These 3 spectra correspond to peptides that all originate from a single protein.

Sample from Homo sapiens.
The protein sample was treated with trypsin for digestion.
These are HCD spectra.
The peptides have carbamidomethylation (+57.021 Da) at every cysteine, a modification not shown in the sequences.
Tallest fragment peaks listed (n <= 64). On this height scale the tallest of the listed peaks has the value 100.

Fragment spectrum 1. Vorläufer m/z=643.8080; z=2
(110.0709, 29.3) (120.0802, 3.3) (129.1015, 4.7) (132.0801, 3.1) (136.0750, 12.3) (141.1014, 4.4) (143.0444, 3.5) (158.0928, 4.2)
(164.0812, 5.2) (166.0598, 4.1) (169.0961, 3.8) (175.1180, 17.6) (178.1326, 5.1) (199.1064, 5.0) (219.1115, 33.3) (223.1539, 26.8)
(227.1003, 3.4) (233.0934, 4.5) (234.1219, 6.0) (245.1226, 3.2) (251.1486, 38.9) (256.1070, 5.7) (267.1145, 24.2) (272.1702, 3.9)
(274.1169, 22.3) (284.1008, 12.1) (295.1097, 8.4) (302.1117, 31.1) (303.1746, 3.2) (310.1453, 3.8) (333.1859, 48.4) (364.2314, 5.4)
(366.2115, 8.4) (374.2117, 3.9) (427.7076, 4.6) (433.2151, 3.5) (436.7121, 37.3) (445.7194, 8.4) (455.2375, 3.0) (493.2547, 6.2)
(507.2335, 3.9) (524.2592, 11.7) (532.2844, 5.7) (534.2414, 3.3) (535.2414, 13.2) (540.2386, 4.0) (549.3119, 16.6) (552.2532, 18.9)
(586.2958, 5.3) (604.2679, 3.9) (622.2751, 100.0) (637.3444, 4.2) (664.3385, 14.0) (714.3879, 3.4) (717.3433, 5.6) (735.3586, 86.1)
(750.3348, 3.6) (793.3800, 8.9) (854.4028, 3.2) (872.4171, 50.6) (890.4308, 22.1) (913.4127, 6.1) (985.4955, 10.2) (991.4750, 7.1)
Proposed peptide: N(deam)WLHISSDASR
Confidence: very strong
Close rivals: none
Fragment annotation: 622.28 -> y6+, 735.36 -> y7+, 872.42 -> y8+, 333.19 -> y3+, 251.15 -> internal LH, 436.71 -> y8++, 302.11 -> b2+, 110.07 -> immonium H, 223.15 -> internal LH-CO, 274.12 -> a2+, 552.25 -> b4+, 175.12 -> y1+, 535.24 -> y5+, 284.10 -> b2-H2O+, 524.26 -> a4+, 985.50 -> y9+, 493.25 -> y9++, 717.34 -> y7-H2O+, 364.23 -> internal LHI, 586.30 -> y10++, 427.71 -> y8-H2O++, 158.09 -> y1-NH3+, 604.27 -> y6-H2O+, 534.24 -> b4-H2O+, 245.12 -> y2-NH3+, 854.40 -> y8-H2O+

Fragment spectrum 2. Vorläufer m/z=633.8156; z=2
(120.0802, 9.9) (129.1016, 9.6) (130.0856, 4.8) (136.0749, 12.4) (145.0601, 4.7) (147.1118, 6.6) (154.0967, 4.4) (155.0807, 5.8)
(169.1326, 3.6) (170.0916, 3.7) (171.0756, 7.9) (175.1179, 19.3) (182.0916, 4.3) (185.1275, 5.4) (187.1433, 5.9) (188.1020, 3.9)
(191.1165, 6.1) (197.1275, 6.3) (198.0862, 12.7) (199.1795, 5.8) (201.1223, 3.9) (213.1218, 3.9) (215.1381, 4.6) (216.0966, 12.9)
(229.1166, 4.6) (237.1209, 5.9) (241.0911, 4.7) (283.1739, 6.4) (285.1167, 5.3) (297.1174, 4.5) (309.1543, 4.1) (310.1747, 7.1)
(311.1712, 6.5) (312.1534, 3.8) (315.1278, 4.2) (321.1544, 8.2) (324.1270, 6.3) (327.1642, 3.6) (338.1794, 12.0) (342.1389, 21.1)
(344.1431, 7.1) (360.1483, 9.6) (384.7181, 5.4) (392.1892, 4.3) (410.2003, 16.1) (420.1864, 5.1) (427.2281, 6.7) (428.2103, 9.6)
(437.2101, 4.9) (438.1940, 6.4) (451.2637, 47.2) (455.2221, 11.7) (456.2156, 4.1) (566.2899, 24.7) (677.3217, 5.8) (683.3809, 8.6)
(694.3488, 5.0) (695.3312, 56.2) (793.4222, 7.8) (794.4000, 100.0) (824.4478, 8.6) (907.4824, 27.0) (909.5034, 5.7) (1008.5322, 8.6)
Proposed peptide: GSNTLVEN(deam)LYR
Confidence: very strong
Close rivals: none
Fragment annotation: 794.40 -> y6+, 695.33 -> y5+, 451.26 -> y3+, 907.48 -> y7+, 566.29 -> y4+, 342.14 -> b4-H2O+, 175.12 -> y1+, 216.10 -> internal NT, 198.09 -> internal NT-H2O, 136.07 -> immonium Y, 338.18 -> y2+, 455.22 -> b5-H2O+, 360.15 -> b4+, 1008.53 -> y8+, 321.15 -> y2-NH3+, 344.14 -> internal VEN(deam), 197.13 -> internal TL-H2O, 187.14 -> internal TL-CO, 677.32 -> y5-H2O+, 145.06 -> b2+, 241.09 -> b3-H2O+, 215.14 -> internal TL, 229.12 -> internal VE, 188.10 -> internal NT-CO, 201.12 -> internal VE-CO

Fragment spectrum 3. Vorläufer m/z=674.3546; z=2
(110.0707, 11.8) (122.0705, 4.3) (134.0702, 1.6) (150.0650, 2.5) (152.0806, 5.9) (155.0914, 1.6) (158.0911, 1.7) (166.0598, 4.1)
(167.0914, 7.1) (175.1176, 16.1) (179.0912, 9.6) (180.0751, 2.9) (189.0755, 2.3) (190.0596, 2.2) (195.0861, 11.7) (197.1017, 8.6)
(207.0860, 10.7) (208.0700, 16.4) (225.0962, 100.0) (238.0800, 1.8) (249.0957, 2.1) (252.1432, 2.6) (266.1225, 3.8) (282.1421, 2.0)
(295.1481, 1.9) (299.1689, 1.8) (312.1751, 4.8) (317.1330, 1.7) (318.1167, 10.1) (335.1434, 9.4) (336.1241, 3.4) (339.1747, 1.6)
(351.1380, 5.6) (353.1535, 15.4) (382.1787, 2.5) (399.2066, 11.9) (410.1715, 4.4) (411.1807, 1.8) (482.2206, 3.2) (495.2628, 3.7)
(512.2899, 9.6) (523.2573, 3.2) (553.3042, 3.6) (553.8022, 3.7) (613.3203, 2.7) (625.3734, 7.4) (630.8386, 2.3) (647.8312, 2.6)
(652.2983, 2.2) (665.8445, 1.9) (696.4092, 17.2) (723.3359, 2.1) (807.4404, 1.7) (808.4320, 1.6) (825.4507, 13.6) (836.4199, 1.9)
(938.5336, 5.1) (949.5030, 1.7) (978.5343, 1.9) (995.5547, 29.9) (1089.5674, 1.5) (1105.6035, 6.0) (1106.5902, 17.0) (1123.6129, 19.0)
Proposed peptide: SHQGLEALLSHR
Confidence: very strong
Close rivals: none
Fragment annotation: 225.10 -> b2+, 995.55 -> y9+, 1123.61 -> y10+, 696.41 -> y6+, 1106.59 -> y10-NH3+, 175.12 -> y1+, 353.15 -> b3+, 825.45 -> y7+, 399.21 -> y3+, 110.07 -> immonium H, 207.09 -> b2-H2O+, 512.29 -> y4+, 335.14 -> b3-H2O+, 197.10 -> a2+, 625.37 -> y5+, 1105.60 -> y10-H2O+, 938.53 -> y8+, 312.18 -> y2+, 410.17 -> b4+, 266.12 -> internal HQ, 495.26 -> y4-NH3+, 553.80 -> y10-NH3++, 553.30 -> y10-H2O++, 336.12 -> b3-NH3+, 523.26 -> b5+, 382.18 -> y3-NH3+, 630.84 -> y11++, 652.30 -> b6+, 723.34 -> b7+, 665.84 -> precursor-NH3++, 978.53 -> y9-NH3+, 836.42 -> b8+, 295.15 -> y2-NH3+, 299.17 -> internal QGL, 158.09 -> y1-NH3+, 807.44 -> y7-H2O+, 949.50 -> b9+, 808.43 -> y7-NH3+

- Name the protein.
  Alpha-1,4-N-acetylglucosaminyltransferase (A4GNT, Q9UNA3).

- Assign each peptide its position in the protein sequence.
  SHQGLEALLSHR (38-49), NWLHISSDASR (144-154), GSNTLVENLYR (303-313).

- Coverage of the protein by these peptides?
  A total of 34 of 340 residues (10%).